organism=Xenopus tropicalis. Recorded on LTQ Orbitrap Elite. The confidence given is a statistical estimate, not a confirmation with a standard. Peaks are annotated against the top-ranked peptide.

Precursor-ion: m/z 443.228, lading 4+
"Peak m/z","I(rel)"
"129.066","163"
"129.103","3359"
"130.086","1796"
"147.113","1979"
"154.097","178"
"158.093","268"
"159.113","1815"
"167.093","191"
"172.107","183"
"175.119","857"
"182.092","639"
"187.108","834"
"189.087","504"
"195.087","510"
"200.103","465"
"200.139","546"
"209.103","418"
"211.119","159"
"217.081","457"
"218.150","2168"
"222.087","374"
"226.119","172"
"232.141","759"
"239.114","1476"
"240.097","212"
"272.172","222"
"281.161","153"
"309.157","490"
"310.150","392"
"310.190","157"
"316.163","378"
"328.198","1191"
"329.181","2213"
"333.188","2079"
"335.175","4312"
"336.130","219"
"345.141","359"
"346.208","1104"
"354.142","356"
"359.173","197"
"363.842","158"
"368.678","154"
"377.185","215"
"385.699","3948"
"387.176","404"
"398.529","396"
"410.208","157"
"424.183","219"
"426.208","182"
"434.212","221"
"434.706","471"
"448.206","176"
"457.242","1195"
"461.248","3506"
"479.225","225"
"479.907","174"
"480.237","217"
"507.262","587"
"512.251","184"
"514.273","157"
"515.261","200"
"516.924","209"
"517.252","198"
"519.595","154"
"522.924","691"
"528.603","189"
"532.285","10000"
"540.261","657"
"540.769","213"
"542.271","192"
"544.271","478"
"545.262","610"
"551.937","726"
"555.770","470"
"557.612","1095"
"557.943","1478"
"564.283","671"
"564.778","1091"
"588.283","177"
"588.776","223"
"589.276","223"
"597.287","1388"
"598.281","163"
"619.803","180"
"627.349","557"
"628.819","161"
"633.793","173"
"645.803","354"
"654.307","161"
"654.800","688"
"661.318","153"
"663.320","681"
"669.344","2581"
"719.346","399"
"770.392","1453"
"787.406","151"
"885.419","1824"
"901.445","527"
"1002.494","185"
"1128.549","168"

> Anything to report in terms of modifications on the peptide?
Yes, the peptide carries deamidation on N7.

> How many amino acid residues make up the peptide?
The peptide is 16 residues long.

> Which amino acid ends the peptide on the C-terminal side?
Arginine [R].

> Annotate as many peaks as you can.
175.119 is y1, 232.141 is y2, 333.188 is y3, 461.248 is y4, 532.285 is y5, 669.344 is y6, 335.175 is y6++, 770.392 is y7, 385.699 is y7++, 885.419 is y8, 507.262 is y9++, 1128.549 is y10, 564.778 is y10++, 628.819 is y11++, 528.603 is y14+++, 557.612 is y15+++, 187.108 is b2, 619.803 is b11++, 479.907 is b13+++, 158.093 is y1-NH3, 316.163 is y3-NH3, 515.261 is y5-NH3, 377.185 is y7-NH3++, 434.212 is y8-H2O++, 555.770 is y10-H2O++, 542.271 is b10-H2O++, 159.113 is a2, 172.107 is int(QA-CO), 189.087 is int(DT-CO), 200.103 is int(QA), 200.139 is int(AK), 209.103 is int(HA), 211.119 is int(TH-CO), 217.081 is int(DT), 239.114 is int(TH), 310.150 is int(THA), 328.198 is int(QAK), 336.130 is int(DTH-H2O), 354.142 is int(DTH), 480.237 is b13+++ iso1, 557.943 is y15+++ iso1

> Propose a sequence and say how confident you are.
{"VSQQAKN[Deamidated]KDTHAQTGR": "good"}

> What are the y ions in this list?
y1, y2, y3, y4, y5, y6, y7, y8, y9, y10, y11, y14 and y15.